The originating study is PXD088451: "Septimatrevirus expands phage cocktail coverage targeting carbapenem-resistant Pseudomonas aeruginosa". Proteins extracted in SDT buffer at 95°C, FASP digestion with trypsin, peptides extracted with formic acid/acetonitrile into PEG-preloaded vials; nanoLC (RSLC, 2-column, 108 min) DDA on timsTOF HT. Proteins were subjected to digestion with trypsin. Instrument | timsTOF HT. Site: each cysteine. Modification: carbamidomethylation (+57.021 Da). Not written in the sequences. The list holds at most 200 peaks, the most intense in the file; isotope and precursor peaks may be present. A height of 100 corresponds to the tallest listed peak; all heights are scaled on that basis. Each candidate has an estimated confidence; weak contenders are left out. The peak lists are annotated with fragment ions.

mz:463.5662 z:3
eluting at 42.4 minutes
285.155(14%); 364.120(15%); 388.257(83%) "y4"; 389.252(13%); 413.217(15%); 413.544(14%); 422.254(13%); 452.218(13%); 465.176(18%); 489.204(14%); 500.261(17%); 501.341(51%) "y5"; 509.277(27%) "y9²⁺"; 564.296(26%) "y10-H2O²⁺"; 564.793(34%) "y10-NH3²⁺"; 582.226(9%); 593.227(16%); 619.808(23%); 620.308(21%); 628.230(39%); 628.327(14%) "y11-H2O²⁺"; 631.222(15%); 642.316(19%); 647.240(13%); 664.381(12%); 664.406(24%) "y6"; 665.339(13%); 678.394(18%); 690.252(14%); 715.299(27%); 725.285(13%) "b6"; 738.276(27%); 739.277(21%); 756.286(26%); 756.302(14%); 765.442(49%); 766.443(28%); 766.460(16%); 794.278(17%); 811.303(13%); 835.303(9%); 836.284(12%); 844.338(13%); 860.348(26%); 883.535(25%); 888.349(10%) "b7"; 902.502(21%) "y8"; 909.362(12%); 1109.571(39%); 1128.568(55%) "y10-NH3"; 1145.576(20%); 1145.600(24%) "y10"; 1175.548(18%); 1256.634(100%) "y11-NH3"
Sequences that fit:
1. DQQDHTYILGAK [0.99]
Modifications: none
Molecular formula: C60H93N17O21
Monoisotopic mass: 1387.6732 Da
Error: +2.6 ppm
Bond coverage: 6 of 11
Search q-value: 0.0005
Observed mass: 1387.677 Da
Order not shown by the fragments: D1-Q2, H5-T6, L9-K12